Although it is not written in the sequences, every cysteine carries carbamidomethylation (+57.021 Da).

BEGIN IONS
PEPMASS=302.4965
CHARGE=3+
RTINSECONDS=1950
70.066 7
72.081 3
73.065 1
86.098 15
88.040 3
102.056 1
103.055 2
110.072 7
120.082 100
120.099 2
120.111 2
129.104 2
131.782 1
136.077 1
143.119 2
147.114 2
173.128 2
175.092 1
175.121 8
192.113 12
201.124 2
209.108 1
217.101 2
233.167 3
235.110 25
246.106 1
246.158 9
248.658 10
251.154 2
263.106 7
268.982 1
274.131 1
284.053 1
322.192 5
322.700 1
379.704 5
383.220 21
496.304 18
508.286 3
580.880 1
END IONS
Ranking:
* FDFLHAR (prob. 0.99)
Mods: none | Theoretical neutral mass: 904.4555 Da | Precursor mass error: +13.4 ppm | Cleavages seen: 6 of 6 | Protein match: Cytochrome b-c1 complex subunit 6, mitochondrial (UQCRH, P07919) | Protein positions: 72-78 | Protein's organism: Homo sapiens | Precursor neutral mass: 904.468 Da | Residues whose order the peaks leave open: none
Ion assignments: y1 at 175.121, y2 at 246.158, y3 at 383.220, y3++ at 192.113, y4 at 496.304, y4++ at 248.658, y5++ at 322.192, y6++ at 379.704, b2 at 263.106, a2 at 235.110, internal HA at 209.108, internal LH at 251.154, Imm-L/I at 86.098, Imm-D at 88.040, Imm-H at 110.072, Imm-F at 120.082

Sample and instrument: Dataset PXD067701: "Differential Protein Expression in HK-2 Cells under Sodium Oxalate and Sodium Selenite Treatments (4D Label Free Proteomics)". The analysed material came from Homo sapiens. Sample details: strain: HK-2; material: cells. Proteolysis: trypsin. These are HCD spectra acquired on Q Exactive.